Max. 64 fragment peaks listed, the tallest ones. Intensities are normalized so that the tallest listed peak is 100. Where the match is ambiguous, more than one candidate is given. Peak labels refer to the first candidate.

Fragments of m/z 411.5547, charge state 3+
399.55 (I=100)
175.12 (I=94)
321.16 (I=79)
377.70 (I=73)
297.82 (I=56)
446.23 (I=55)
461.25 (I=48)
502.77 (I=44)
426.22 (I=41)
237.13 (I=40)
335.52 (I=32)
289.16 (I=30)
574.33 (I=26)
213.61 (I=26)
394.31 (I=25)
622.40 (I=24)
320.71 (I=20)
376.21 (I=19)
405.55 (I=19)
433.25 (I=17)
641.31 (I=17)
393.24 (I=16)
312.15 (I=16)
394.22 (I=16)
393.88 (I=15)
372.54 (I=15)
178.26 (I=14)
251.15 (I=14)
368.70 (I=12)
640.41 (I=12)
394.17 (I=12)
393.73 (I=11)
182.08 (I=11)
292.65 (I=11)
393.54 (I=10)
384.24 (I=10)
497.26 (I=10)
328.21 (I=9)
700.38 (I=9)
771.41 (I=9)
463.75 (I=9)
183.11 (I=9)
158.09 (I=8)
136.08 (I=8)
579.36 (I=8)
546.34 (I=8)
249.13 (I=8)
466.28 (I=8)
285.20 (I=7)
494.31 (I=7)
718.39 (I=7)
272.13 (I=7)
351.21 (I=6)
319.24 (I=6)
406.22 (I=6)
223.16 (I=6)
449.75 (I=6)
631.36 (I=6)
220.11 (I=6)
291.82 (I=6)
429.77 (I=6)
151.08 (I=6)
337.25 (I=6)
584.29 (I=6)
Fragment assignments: 175.12 [y1], 289.16 [y2], 426.22 [y3], 213.61 [y3(2+)], 497.26 [y4], 249.13 [y4(2+)], 584.29 [y5], 292.65 [y5(2+)], 641.31 [y6], 321.16 [y6(2+)], 377.70 [y7(2+)], 446.23 [y8(2+)], 297.82 [y8(3+)], 502.77 [y9(2+)], 335.52 [y9(3+)], 158.09 [y1-NH3], 272.13 [y2-NH3], 312.15 [y6-H2O(2+)], 461.25 [b4-H2O], 574.33 [b5-H2O], 631.36 [b6-H2O], 718.39 [b7-H2O], 463.75 [b9-H2O(2+)], 405.55 [p-H2O(3+)], 223.16 [internal LH-CO], 251.15 [internal LH]
Best hit: EVLHIGSAHNR [0.99]
Modifications: none
Theoretical neutral mass: 1231.6422 Da
Error: +0.1 ppm
Intensity explained: 58%
Bond coverage: 9 of 10
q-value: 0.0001
From protein: PDZ and LIM domain protein 1 (PDLIM1, O00151)
Location: 112-122
Stretches of unproven order: E1-V2

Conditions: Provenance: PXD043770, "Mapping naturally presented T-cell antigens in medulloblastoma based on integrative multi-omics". Sample from Homo sapiens. Sample details: material: brain tumor tissue; clinical group: medulloblastoma; extract: HLA class I immunoprecipitation (W6/32). No protease was added before measurement. Acquired on Orbitrap Fusion Lumos with CID.